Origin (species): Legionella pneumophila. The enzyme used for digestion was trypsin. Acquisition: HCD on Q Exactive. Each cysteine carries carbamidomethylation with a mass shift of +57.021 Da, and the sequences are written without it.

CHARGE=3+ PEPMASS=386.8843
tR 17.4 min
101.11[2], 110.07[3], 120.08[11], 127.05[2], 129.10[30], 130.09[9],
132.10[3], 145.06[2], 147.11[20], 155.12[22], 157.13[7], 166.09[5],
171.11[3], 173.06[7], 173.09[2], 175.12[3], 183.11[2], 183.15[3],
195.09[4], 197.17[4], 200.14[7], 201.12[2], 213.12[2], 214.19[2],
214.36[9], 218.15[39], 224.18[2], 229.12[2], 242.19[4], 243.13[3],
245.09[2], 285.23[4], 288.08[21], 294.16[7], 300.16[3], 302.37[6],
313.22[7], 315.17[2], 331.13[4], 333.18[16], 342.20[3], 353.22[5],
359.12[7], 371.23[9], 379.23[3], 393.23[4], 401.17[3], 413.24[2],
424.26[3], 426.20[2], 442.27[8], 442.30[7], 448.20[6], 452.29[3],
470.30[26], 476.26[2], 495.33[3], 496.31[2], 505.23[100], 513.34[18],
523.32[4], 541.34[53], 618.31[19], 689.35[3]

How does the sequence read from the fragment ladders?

Precursor: m/z 386.8843; charge: 3+; neutral mass: 1157.631 Da.

y series | from C-terminus | start H2O + H+ (19.018):
y1 147.11: +128.09 = K
y2 218.15: +71.04 = A
y3 333.18: +115.03 = D
y4 448.20: +115.02 = D
y5 505.23: +57.03 = G
y6 618.31: +113.08 = L/I
y7 689.35: +71.04 = A
What remains between the final y ion and the whole peptide (MH+)? 469.29 = a gap that this step does not resolve

b ions: N-terminus first, starting mass one proton (1.007):
b2 242.19: +241.18 = a gap that may be K + L/I (this step gives no order)
b3 371.23: +129.04 = E
b4 470.30: +99.07 = V
b5 541.34: +71.04 = A

These singly charged ions give only part of the sequence: [241.18]EVALGDDAK. Mass does not tell L from I, so L stands for either.

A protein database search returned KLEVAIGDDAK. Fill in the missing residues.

The gap of 241.18 is KL, calculated 241.179.
The peptide's calculated mass is 1157.629 Da.

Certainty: 0.99
Labelled peaks: 505.23 -> y5; 541.34 -> b5; 218.15 -> y2; 129.10 -> y1-H2O; 470.30 -> b4; 288.08 -> int GDD; 147.11 -> y1; 618.31 -> y6; 513.34 -> a5; 333.18 -> y3; 371.23 -> b3; 130.09 -> y1-NH3; 200.14 -> y2-H2O; 359.12 -> int GDDA; 442.30 -> a4; 173.06 -> int GD; 448.20 -> y4; 353.22 -> b3-H2O; 242.19 -> b2; 523.32 -> b5-H2O; 171.11 -> int VA; 243.13 -> int LE; 300.16 -> int EVA; 342.20 -> int LEV; 689.35 -> y7; 452.29 -> b4-H2O; 401.17 -> int IGDD; 101.11 -> a1; 229.12 -> int EV; 224.18 -> b2-H2O; 315.17 -> y3-H2O; 413.24 -> int LEVA; 145.06 -> int GD-CO; 201.12 -> y2-NH3; 214.19 -> a2